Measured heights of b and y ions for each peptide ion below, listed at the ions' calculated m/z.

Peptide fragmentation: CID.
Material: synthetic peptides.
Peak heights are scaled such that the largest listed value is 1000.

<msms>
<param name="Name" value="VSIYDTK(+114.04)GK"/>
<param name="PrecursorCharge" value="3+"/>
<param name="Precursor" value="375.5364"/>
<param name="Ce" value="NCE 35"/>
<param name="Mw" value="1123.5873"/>
<mz>147.113 187.108 204.134 223.640 274.164 300.192 331.677 413.209 446.272 461.237 463.255 469.751 513.267 547.320 578.282 662.347 825.410</mz>
<rel>20 200 140 20 90 20 50 290 90 130 20 1000 350 60 50 110 100</rel>
<label>"y1" "b2" "y2" "y3++" "y4++" "b3" "y5++" "y6++" "y3" "b7++" "b4" "y7++" "y8++" "y4" "b5" "y5" "y6"</label>
</msms>

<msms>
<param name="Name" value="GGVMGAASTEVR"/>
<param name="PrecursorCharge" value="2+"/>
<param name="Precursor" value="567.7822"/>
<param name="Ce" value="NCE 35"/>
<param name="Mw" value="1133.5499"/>
<mz>175.119 214.119 274.187 345.159 367.196 395.706 402.181 403.230 461.227 473.218 504.278 510.761 539.271 544.255 591.310 631.287 662.347 732.334 733.384 790.405 861.377 921.446 960.445</mz>
<rel>110 150 130 130 70 10 110 200 380 350 380 140 160 460 610 160 610 90 300 1000 110 190 140</rel>
<label>"y1" "b3" "y2" "b4" "y7++" "y8++" "b5" "y3" "y9++" "b6" "y4" "y10++" "y11++" "b7" "y5" "b8" "y6" "b9" "y7" "y8" "b10" "y9" "b11"</label>
</msms>

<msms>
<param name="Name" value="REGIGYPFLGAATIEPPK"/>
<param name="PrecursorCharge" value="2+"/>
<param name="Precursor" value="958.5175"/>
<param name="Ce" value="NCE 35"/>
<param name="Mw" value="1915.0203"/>
<mz>341.218 470.261 581.306 583.345 616.825 667.349 676.341 684.393 755.430 836.938 883.488 885.465 920.462 996.572 1033.547 1090.568 1161.605 1232.642 1240.694 1333.690 1403.757 1446.774 1460.778 1575.817 1630.884</mz>
<rel>300 30 20 10 10 20 100 30 30 10 50 10 40 20 90 20 50 70 80 50 10 160 10 1000 10</rel>
<label>"y3" "y4" "b11++" "y5" "b12++" "b13++" "b6" "y6" "y7" "b16++" "y9" "b17++" "b8" "y10" "b9" "b10" "b11" "b12" "y12" "b13" "y13" "b14" "y14" "b15" "y16"</label>
</msms>